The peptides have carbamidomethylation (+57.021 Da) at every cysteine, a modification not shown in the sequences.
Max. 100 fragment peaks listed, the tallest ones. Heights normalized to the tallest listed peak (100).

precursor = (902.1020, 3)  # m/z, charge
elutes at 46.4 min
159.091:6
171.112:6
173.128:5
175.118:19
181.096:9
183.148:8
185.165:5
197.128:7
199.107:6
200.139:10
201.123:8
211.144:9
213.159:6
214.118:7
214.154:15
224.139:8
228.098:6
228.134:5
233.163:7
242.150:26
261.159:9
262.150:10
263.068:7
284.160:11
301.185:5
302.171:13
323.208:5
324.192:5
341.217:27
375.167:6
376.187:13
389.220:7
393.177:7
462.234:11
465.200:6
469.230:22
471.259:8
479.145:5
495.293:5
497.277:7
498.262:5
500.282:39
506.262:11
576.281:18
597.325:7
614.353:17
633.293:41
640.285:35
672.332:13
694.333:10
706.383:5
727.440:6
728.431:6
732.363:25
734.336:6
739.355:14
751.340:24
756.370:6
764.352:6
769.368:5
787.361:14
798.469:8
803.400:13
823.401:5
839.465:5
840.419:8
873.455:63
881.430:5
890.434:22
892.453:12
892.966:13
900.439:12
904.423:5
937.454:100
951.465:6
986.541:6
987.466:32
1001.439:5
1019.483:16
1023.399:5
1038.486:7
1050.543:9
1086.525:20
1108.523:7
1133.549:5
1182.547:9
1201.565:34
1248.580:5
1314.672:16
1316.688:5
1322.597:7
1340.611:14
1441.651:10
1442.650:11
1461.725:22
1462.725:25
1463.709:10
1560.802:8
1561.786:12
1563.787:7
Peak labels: 175.118 is y1, 284.160 is b3-H2O, 302.171 is b3, 469.230 is y8 2+, 479.145 is internal SEDM[+15.9949], 497.277 is b5-H2O, 498.262 is b5-NH3, 597.325 is b6-NH3, 614.353 is b6, 640.285 is y5, 727.440 is b7, 739.355 is y6, 798.469 is b8, 873.455 is y8-CH4SO, 937.454 is y8, 986.541 is y9-CH4SO, 1050.543 is y9, 1086.525 is y20-H2O 2+, 1441.651 is y12, 1442.650 is y12 isotope
First choice: TSLVNVIATGGYSEDM[+15.9949]IPTVGFNM[+15.9949]R
Assignment confidence: 90%
Modified residues: oxidation on M16 and oxidation on M24
Formula: C116H186N30O40S2
Share of listed intensity explained: 31%
Bonds covered: 10 of 24
Measured neutral mass: 2703.284 Da
Order not shown by the fragments: T1-L3, V4-V6, T9-S13, E14-M16, P18-T19, G21-M24

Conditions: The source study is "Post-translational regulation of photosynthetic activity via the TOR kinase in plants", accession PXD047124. The specimen is from Nicotiana benthamiana. The sample: material: leaf; treatment: biotin labelling; time: 2 h; extract: streptavidin enrichment of biotinylated proteins. Digest: trypsin. Tandem mass spectra were obtained on Q Exactive by means of HCD fragmentation.